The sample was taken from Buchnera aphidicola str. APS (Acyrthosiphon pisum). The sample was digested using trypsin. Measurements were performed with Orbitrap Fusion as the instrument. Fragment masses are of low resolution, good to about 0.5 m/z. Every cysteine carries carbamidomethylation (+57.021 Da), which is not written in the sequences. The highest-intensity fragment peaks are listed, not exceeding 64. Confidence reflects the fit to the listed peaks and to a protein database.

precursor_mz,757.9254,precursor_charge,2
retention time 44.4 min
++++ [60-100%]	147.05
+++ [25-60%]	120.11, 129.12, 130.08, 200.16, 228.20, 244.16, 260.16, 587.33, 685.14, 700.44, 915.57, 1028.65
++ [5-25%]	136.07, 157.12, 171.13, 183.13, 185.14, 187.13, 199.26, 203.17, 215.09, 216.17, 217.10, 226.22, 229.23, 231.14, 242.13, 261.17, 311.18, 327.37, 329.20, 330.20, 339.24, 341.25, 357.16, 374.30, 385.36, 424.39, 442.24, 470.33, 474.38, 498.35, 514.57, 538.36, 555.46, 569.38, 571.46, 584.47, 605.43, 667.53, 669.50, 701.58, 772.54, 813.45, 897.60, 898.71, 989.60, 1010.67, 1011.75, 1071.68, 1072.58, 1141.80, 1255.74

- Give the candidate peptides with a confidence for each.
  TEDKIINTLINLQ
Reliability: 99%

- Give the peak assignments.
  147.05: y1 | 260.16: y2 | 374.30: y3 | 231.14: b2 | 474.38: b4 | 587.33: b5 | 700.44: b6 | 915.57: b8 | 1028.65: b9 | 1141.80: b10 | 1255.74: b11 | 129.12: y1-H2O | 130.08: y1-NH3 | 242.13: y2-H2O | 470.33: y4-NH3 | 569.38: b5-H2O | 897.60: b8-H2O | 1010.67: b9-H2O | 203.17: a2 | 898.71: b8-H2O 13C

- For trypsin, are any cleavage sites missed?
  The number of missed sites is 1: after K4.

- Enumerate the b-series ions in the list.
  b2, b4, b5, b6, b8, b9, b10 and b11.